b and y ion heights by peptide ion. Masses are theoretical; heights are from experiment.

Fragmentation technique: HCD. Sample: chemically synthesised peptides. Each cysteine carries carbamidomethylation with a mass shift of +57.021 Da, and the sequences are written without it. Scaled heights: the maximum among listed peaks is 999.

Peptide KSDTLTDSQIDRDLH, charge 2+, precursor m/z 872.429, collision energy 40
* 156.077 <999> = y(1)
* 216.134 <104> = b(2)
* 269.161 <204> = y(2)
* 331.161 <237> = b(3)
* 384.188 <99> = y(3)
* 432.209 <32> = b(4)
* 492.249 <20> = y(8)++
* 540.289 <497> = y(4)
* 545.275 <55> = b(10)++
* 646.341 <32> = b(6)
* 655.316 <140> = y(5)
* 707.352 <15> = y(12)++
* 738.352 <33> = b(13)++
* 761.368 <61> = b(7)
* 768.400 <119> = y(6)
* 794.894 <15> = b(14)++
* 808.382 <11> = y(14)++
* 848.400 <21> = b(8)
* 896.458 <78> = y(7)
* 976.458 <14> = b(9)
* 983.490 <563> = y(8)
* 1098.517 <181> = y(9)
* 1199.565 <315> = y(10)
* 1204.569 <10> = b(11)
* 1312.649 <92> = y(11)
* 1413.697 <27> = y(12)
* 1475.697 <10> = b(13)

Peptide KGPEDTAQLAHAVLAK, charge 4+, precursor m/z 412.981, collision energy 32
* 147.113 <999> = y(1)
* 186.124 <152> = b(2)
* 218.150 <698> = y(2)
* 283.176 <75> = b(3)
* 314.650 <54> = b(6)++
* 319.703 <756> = y(6)++
* 331.234 <326> = y(3)
* 355.221 <405> = y(7)++
* 411.763 <348> = y(8)++
* 412.219 <442> = b(4)
* 430.302 <248> = y(4)
* 475.793 <58> = y(9)++
* 501.340 <551> = y(5)
* 511.311 <173> = y(10)++
* 527.246 <865> = b(5)
* 561.835 <45> = y(11)++
* 628.294 <572> = b(6)
* 638.398 <429> = y(6)
* 699.331 <140> = b(7)
* 709.436 <501> = y(7)
* 822.520 <201> = y(8)

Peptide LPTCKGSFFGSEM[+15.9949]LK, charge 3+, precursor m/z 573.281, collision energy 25
* 147.113 <45> = y(1)
* 211.144 <142> = b(2)
* 340.668 <24> = y(6)++
* 414.202 <132> = y(7)++
* 446.223 <72> = b(8)++
* 519.758 <80> = b(9)++
* 623.307 <115> = y(5)
* 623.810 <33> = y(11)++
* 680.328 <595> = y(6)
* 703.826 <162> = y(12)++
* 744.371 <34> = b(7)
* 754.350 <940> = y(13)++
* 802.876 <999> = y(14)++
* 827.397 <225> = y(7)
* 891.439 <132> = b(8)
* 1118.519 <43> = y(10)

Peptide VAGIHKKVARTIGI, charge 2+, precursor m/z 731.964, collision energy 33
* 171.113 <294> = b(2)
* 228.134 <387> = b(3)
* 341.218 <215> = b(4)
* 478.277 <357> = b(5)
* 561.859 <679> = y(10)++
* 606.372 <440> = b(6)
* 630.393 <186> = y(6)
* 637.906 <204> = b(12)++
* 646.912 <600> = y(12)++
* 682.430 <273> = y(13)++
* 729.462 <448> = y(7)
* 857.557 <999> = y(8)
* 985.652 <781> = y(9)
* 1122.711 <529> = y(10)

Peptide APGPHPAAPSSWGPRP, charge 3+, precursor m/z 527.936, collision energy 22
* 116.071 <85> = y(1)
* 169.097 <72> = b(2)
* 185.116 <14> = y(3)++
* 213.627 <12> = y(4)++
* 226.119 <39> = b(3)
* 279.145 <16> = b(6)++
* 306.666 <211> = y(5)++
* 314.664 <91> = b(7)++
* 350.182 <332> = y(6)++
* 369.224 <352> = y(3)
* 398.709 <152> = b(9)++
* 426.246 <880> = y(4)
* 442.225 <999> = y(8)++
* 460.230 <106> = b(5)
* 477.743 <89> = y(9)++
* 485.741 <193> = b(11)++
* 561.788 <112> = y(11)++
* 578.780 <160> = b(12)++
* 607.291 <168> = b(13)++
* 612.325 <387> = y(5)
* 628.320 <104> = b(7)
* 630.318 <24> = y(12)++
* 699.357 <798> = y(6)
* 707.355 <177> = y(14)++
* 755.881 <64> = y(15)++
* 786.389 <148> = y(7)
* 883.442 <205> = y(8)
* 954.479 <19> = y(9)
* 970.474 <195> = b(11)

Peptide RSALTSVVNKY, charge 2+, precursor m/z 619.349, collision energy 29
* 182.081 <67> = y(1)
* 308.674 <19> = b(6)++
* 310.176 <601> = y(2)
* 315.178 <28> = b(3)
* 358.208 <100> = b(7)++
* 407.743 <73> = b(8)++
* 424.219 <327> = y(3)
* 428.262 <87> = b(4)
* 464.764 <18> = b(9)++
* 497.782 <3> = y(9)++
* 523.287 <92> = y(4)
* 528.812 <53> = b(10)++
* 529.309 <151> = b(5)
* 541.298 <3> = y(10)++
* 616.341 <282> = b(6)
* 622.356 <15> = y(5)
* 709.388 <16> = y(6)
* 715.410 <837> = b(7)
* 810.436 <8> = y(7)
* 814.478 <999> = b(8)
* 928.521 <730> = b(9)
* 1056.616 <35> = b(10)
* 1081.589 <9> = y(10)

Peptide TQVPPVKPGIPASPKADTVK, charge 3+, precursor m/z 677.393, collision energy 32
* 147.113 <91> = y(1)
* 230.114 <999> = b(2)
* 246.181 <13> = y(2)
* 329.182 <170> = b(3)
* 347.229 <56> = y(3)
* 379.724 <32> = y(7)++
* 462.256 <17> = y(4)
* 507.285 <157> = y(10)++
* 533.293 <25> = y(5)
* 640.864 <36> = y(13)++
* 704.912 <44> = y(14)++
* 758.441 <100> = y(7)
* 802.972 <81> = y(16)++
* 845.473 <53> = y(8)
* 851.499 <909> = y(17)++
* 901.033 <81> = y(18)++
* 916.510 <27> = y(9)
* 1013.563 <167> = y(10)
* 1017.609 <36> = b(10)
* 1280.721 <195> = y(13)

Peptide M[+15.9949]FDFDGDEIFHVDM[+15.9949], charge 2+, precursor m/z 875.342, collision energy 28
* 166.053 <999> = y(1)
* 281.080 <284> = y(2)
* 295.111 <645> = b(2)
* 410.138 <548> = b(3)
* 517.208 <246> = y(4)
* 557.206 <220> = b(4)
* 664.276 <409> = y(5)
* 672.233 <274> = b(5)
* 777.360 <171> = y(6)
* 1078.451 <638> = y(9)
* 1193.478 <541> = y(10)
* 1340.546 <376> = y(11)
* 1455.573 <516> = y(12)

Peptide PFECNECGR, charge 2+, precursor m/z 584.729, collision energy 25
* 175.119 <33> = y(1)
* 232.140 <63> = y(2)
* 245.128 <396> = b(2)
* 374.171 <190> = b(3)
* 392.171 <145> = y(3)
* 398.147 <24> = y(6)++
* 521.214 <94> = y(4)
* 534.202 <67> = b(4)
* 536.203 <173> = y(8)++
* 635.257 <159> = y(5)
* 777.287 <26> = b(6)
* 795.287 <480> = y(6)
* 924.330 <999> = y(7)
* 1071.398 <482> = y(8)

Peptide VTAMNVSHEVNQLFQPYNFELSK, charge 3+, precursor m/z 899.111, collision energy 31
* 147.113 <67> = y(1)
* 201.123 <107> = b(2)
* 234.145 <83> = y(2)
* 272.160 <55> = b(3)
* 347.229 <68> = y(3)
* 403.201 <23> = b(4)
* 476.271 <73> = y(4)
* 485.227 <20> = b(9)++
* 499.253 <122> = y(8)++
* 517.244 <24> = b(5)
* 534.761 <18> = b(10)++
* 591.782 <119> = b(11)++
* 616.312 <23> = b(6)
* 623.340 <84> = y(5)
* 655.812 <344> = b(12)++
* 703.344 <22> = b(7)
* 712.354 <67> = b(13)++
* 737.383 <135> = y(6)
* 840.403 <21> = b(8)
* 900.446 <81> = y(7)
* 969.446 <161> = b(9)
* 997.499 <999> = y(8)
* 1040.510 <27> = y(17)++
* 1068.514 <242> = b(10)
* 1125.557 <101> = y(9)
* 1182.557 <152> = b(11)
* 1272.626 <224> = y(10)
* 1310.616 <187> = b(12)
* 1385.710 <53> = y(11)
* 1423.700 <99> = b(13)
* 1570.768 <29> = b(14)

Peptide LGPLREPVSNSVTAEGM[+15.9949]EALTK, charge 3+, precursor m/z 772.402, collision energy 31
* 147.113 <86> = y(1)
* 171.113 <48> = b(2)
* 248.160 <131> = y(2)
* 268.166 <31> = b(3)
* 361.245 <100> = y(3)
* 382.227 <29> = b(7)++
* 431.761 <55> = b(8)++
* 432.282 <126> = y(4)
* 447.715 <35> = y(8)++
* 475.277 <44> = b(9)++
* 483.234 <62> = y(9)++
* 532.298 <133> = b(10)++
* 533.758 <114> = y(10)++
* 537.351 <76> = b(5)
* 561.324 <67> = y(5)
* 575.814 <427> = b(11)++
* 583.292 <30> = y(11)++
* 625.349 <52> = b(12)++
* 666.393 <133> = b(6)
* 675.872 <140> = b(13)++
* 708.360 <70> = y(6)
* 765.381 <538> = y(7)
* 862.515 <433> = b(8)
* 894.424 <465> = y(8)
* 949.547 <159> = b(9)
* 965.461 <487> = y(9)
* 1063.589 <180> = b(10)
* 1066.509 <999> = y(10)
* 1101.557 <54> = y(21)++
* 1150.621 <209> = b(11)
* 1165.577 <109> = y(11)
* 1249.690 <162> = b(12)
* 1252.609 <50> = y(12)

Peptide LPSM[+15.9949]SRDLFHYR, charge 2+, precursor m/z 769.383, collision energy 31
* 175.119 <901> = y(1)
* 211.144 <180> = b(2)
* 338.182 <189> = y(2)
* 475.241 <180> = y(3)
* 503.764 <105> = y(7)++
* 547.281 <181> = y(8)++
* 600.795 <194> = b(10)++
* 622.310 <233> = y(4)
* 664.314 <159> = y(10)++
* 712.841 <75> = y(11)++
* 735.394 <999> = y(5)
* 803.372 <290> = b(7)
* 850.421 <278> = y(6)
* 1063.524 <96> = b(9)
* 1363.646 <161> = b(11)

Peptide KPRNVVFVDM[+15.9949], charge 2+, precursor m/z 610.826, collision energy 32
* 166.053 <563> = y(1)
* 226.155 <15> = b(2)
* 281.080 <999> = y(2)
* 298.187 <22> = b(5)++
* 347.722 <143> = b(6)++
* 380.149 <143> = y(3)
* 382.256 <25> = b(3)
* 421.256 <359> = b(7)++
* 470.790 <181> = b(8)++
* 496.299 <38> = b(4)
* 527.217 <105> = y(4)
* 528.303 <352> = b(9)++
* 546.779 <6> = y(9)++
* 595.367 <124> = b(5)
* 626.285 <13> = y(5)
* 694.436 <523> = b(6)
* 841.504 <636> = b(7)
* 940.573 <547> = b(8)
* 995.498 <18> = y(8)
* 1055.600 <368> = b(9)
* 1092.551 <72> = y(9)